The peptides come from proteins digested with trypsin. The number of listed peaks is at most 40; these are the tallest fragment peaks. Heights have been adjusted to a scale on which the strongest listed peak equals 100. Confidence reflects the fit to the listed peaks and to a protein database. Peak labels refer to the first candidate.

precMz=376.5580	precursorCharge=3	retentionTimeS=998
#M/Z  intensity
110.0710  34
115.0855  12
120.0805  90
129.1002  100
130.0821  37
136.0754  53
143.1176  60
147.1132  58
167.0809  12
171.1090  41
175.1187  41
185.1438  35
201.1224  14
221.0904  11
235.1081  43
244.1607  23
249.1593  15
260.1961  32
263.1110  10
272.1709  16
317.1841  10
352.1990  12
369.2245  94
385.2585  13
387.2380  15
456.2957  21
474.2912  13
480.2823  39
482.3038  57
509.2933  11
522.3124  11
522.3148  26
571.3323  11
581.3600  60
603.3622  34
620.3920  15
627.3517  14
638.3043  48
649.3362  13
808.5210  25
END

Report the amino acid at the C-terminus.
K = lysine.

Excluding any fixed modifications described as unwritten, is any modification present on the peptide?
None to report.

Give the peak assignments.
147.1132 = y(1) | 260.1961 = y(2) | 480.2823 = y(4) | 627.3517 = y(5) | 129.1002 = b(2)^2+ | 387.2380 = b(3)-17 | 120.0805 = imm. F | 136.0754 = imm. Y

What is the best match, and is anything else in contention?
KKFPFGYIK (confidence 99%)

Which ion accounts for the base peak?
The ion b(2)^2+ gives the peak at m/z 129.1002; it corresponds to the first 2 residues (KK), charge 2+.

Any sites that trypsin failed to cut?
2 left uncut: after K1 and K2.

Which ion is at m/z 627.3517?
m/z 627.3517: y(5), the last 5 residues (FGYIK), charge 1+.